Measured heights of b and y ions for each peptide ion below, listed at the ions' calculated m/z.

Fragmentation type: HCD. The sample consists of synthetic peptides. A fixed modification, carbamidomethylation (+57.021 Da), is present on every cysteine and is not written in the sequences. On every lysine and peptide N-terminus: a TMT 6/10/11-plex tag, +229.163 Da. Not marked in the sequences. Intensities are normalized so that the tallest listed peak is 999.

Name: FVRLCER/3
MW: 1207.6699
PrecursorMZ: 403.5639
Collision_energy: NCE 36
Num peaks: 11
175.1190 999 y1
289.1418 30 y4(2+)
304.1616 230 y2
316.7077 460 b3(2+)
367.1923 60 y5(2+)
377.2386 979 b1
416.7265 230 y6(2+)
453.2651 160 b5(2+)
464.1922 899 y3
476.3070 509 b2
577.2762 749 y4

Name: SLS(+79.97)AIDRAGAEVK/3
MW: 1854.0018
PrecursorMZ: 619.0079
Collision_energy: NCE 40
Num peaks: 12
317.2022 370 b1
376.2757 999 y1
430.2863 190 b2
475.3441 490 y2
480.2954 819 y7(2+)
537.8089 100 y8(2+)
594.3509 40 y9(2+)
604.3867 250 y3
629.8694 170 y10(2+)
675.4238 160 y4
732.4453 360 y5
803.4824 310 y6

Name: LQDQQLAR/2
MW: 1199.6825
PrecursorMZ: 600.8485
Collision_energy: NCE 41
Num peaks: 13
175.1190 859 y1
246.1561 120 y2
343.2543 410 b1
359.2401 80 y3
471.3128 410 b2
487.2987 80 y4
586.3398 939 b3
615.3573 999 y5
714.3984 480 b4
730.3842 130 y6
842.4570 509 b5
858.4428 250 y7
955.5410 110 b6